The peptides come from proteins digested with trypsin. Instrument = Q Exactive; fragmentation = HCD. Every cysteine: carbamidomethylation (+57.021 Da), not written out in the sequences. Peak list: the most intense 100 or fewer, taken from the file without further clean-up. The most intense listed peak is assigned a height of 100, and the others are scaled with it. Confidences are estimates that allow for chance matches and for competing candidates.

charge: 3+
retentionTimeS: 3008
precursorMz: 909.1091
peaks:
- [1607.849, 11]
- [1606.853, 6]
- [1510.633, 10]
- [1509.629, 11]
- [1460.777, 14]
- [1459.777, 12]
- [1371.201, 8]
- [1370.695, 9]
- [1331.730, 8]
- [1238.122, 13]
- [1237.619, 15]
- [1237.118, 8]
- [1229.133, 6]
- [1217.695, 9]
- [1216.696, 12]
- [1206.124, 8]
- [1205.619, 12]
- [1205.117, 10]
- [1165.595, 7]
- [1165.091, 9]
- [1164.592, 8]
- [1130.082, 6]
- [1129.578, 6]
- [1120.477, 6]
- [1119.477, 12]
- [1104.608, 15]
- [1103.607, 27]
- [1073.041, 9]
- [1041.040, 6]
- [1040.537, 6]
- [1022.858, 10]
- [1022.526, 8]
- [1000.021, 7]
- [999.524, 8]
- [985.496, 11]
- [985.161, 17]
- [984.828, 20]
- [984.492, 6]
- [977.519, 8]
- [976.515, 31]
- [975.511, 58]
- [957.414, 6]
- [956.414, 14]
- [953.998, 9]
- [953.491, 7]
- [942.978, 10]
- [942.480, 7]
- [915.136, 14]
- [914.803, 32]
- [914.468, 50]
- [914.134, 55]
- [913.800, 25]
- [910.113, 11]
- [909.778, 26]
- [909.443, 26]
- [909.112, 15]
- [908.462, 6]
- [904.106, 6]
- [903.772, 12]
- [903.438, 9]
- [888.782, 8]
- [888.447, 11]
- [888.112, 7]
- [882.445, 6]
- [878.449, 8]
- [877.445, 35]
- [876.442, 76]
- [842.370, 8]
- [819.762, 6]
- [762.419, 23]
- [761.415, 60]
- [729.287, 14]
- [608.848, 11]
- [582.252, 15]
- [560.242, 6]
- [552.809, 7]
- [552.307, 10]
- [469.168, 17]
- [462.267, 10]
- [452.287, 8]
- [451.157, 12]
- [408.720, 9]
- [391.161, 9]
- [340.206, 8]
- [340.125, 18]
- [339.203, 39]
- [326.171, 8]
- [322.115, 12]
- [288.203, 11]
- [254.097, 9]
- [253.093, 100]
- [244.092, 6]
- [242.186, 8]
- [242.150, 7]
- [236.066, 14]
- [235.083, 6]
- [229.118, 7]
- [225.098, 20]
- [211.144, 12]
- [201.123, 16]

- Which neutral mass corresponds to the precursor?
  From (m/z − 1.00728) × 3 we get 2724.305 Da.

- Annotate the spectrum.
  [(201.12, "VT internal"), (225.10, "a2"), (229.12, "DI internal"), (235.08, "b2-H2O"), (242.19, "IK internal"), (244.09, "GAD internal"), (253.09, "b2"), (254.10, "b2 isotope"), (322.12, "b3-H2O"), (340.13, "b3"), (391.16, "FGAD internal"), (451.16, "b4-H2O"), (462.27, "y4"), (469.17, "b4"), (552.31, "y10²⁺"), (552.81, "y10²⁺ isotope"), (560.24, "b9²⁺"), (582.25, "b5"), (608.85, "y11²⁺"), (729.29, "b6"), (761.42, "y7"), (762.42, "y7 isotope"), (842.37, "b7"), (876.44, "y8"), (877.45, "y8 isotope"), (878.45, "y8 2nd isotope"), (909.11, "precursor³⁺"), (909.44, "precursor³⁺ isotope"), (909.78, "precursor³⁺ 2nd isotope"), (910.11, "precursor³⁺ 3rd isotope"), (942.48, "y17²⁺"), (942.98, "y17²⁺ isotope"), (956.41, "b8"), (957.41, "b8 isotope"), (975.51, "y9"), (976.52, "y9 isotope"), (977.52, "y9 2nd isotope"), (1103.61, "y10"), (1104.61, "y10 isotope"), (1119.48, "b9"), (1120.48, "b9 isotope"), (1205.12, "y22-CH4SO²⁺"), (1205.62, "y22-CH4SO²⁺ isotope"), (1206.12, "y22-CH4SO²⁺ 2nd isotope"), (1216.70, "y11"), (1217.70, "y11 isotope"), (1237.12, "y22²⁺"), (1237.62, "y22²⁺ isotope"), (1238.12, "y22²⁺ 2nd isotope"), (1459.78, "y14"), (1460.78, "y14 isotope"), (1509.63, "b13"), (1510.63, "b13 isotope"), (1606.85, "y15"), (1607.85, "y15 isotope")]

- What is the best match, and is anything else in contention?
  DHSELM[+15.9949]LNYFGADIKVN[+0.9840]GLEVTSR
P(correct): 0.99

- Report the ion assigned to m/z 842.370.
  That peak, m/z 842.370, is b7: the first 7 residues (DHSELML), charge 1+.

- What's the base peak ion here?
  That's b2 at m/z 253.093, in other words the first 2 residues (DH), charge 1+.

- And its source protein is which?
  3-phosphoshikimate 1-carboxyvinyltransferase (aroA, A3DGD9, Acetivibrio thermocellus), residues 192 to 215.